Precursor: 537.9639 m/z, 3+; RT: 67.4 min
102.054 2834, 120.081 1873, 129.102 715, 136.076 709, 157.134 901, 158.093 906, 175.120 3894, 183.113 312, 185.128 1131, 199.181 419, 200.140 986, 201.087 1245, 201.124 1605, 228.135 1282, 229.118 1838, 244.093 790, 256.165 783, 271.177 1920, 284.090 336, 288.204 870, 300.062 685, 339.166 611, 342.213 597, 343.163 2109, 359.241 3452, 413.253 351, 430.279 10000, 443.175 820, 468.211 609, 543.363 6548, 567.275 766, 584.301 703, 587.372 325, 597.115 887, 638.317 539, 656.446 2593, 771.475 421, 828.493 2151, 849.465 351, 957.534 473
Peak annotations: y1 at 175.120, y2 at 288.204, y3 at 359.241, y4 at 430.279, y5 at 543.363, y6 at 656.446, y7 at 771.475, y8 at 828.493, y9 at 957.534, b2 at 229.118, b3 at 343.163, b6 at 584.301, y1-NH3 at 158.093, y2-NH3 at 271.177, y3-NH3 at 342.213, y4-NH3 at 413.253, b6-NH3 at 567.275, b7-NH3 at 638.317, a2 at 201.124, internal LA-CO at 157.134, internal LA at 185.128, internal NL-CO at 200.140, internal AE at 201.087, internal NL at 228.135, internal EN at 244.093, internal LAA at 256.165, imm E at 102.054
Candidates: {"VENLGAAEGDLLAAIR": "99%"}
Formula: C69H118N20O24
Precursor mass error: +4.4 ppm
Matched intensity: 86%
Bond coverage: 12 of 15
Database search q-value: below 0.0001
Neutral mass: 1610.870 Da
Residues whose order the peaks leave open: V1-E2, L4-A6

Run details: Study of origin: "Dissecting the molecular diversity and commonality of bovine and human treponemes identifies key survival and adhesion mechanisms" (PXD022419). The sample: material: cell pellet. Peptides were produced with trypsin as the protease. Acquisition was done on Q Exactive.